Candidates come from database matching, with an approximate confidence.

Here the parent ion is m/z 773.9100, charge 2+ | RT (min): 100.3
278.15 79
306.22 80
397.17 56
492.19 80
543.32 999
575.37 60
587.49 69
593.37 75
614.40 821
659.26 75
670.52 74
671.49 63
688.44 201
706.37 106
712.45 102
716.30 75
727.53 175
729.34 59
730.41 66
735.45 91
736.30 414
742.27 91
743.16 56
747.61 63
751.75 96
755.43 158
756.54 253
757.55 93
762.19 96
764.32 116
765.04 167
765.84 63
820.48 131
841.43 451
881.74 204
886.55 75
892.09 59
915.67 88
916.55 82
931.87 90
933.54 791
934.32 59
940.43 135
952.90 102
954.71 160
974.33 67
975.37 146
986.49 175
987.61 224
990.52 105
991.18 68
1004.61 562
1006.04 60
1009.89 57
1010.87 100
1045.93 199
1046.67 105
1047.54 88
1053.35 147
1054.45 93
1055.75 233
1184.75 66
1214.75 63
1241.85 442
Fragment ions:
543.32  y5
614.40  y6
727.53  y7
841.43  y8
954.71  y9
1055.75  y10
1184.75  y11
1241.85  y12
306.22  b2
492.19  b4
593.37  b5
706.37  b6
820.48  b7
933.54  b8
1004.61  b9
1214.75  b11
575.37  b5-H2O
688.44  b6-H2O
915.67  b8-H2O
986.49  b9-H2O
987.61  b9-NH3
278.15  a2
765.04  parent-H2O^2
Peptide matches:
#1 (+57.02)-TFGETLNIAPIDAK [low]
Neutral mass: 1545.805 Da

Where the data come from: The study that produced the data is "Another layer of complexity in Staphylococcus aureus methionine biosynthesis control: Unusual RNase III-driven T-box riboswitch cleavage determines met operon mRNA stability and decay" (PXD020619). Taxonomy: Staphylococcus aureus subsp. aureus str. Newman. Conditions of this sample: strain: Newman; material: cells; medium: chemically defined medium without methionine; treatment: methionine addition after methionine deprivation; dose: 10 mM methionine; time: 240 min after methionine addition; method: Orbitrap Elite, label-free. Digestion: trypsin. Fragmented by CID. Fragment masses are of low resolution, good to about 0.5 m/z.